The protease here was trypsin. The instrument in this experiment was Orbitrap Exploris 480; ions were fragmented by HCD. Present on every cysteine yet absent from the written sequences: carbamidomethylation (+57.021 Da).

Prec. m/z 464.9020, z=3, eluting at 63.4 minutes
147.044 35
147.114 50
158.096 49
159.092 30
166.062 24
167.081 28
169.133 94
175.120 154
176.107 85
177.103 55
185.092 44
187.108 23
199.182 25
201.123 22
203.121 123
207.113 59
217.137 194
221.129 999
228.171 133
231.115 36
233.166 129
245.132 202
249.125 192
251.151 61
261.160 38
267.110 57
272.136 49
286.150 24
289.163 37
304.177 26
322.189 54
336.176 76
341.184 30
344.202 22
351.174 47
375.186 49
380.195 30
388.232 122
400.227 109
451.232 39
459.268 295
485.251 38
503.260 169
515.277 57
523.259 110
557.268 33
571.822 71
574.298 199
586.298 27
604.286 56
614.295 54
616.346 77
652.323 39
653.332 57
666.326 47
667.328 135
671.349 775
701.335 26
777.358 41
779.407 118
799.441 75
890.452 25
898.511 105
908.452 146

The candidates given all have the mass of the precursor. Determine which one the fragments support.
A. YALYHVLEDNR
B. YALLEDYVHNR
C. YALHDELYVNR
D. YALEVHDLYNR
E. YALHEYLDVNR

E fits best. Matched b and y ion counts: 3 for A, 3 for B, 6 for C, 3 for D and 12 for E.

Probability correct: 99%
Ions assigned: 175.120 (y1) | 289.163 (y2) | 388.232 (y3) | 503.260 (y4) | 616.346 (y5) | 779.407 (y6) | 908.452 (y7) | 523.259 (y8^2) | 485.251 (b4) | 614.295 (b5) | 777.358 (b6) | 890.452 (b7) | 272.136 (y2-NH3) | 207.113 (a2) | 586.298 (a5)
Probable co-eluting peptide: TFIMVKPDGVQR (3+), giving 249.125 (b2) | 459.268 (y4) | 574.298 (y5) | 671.349 (y6) | 799.441 (y7) | 898.511 (y8)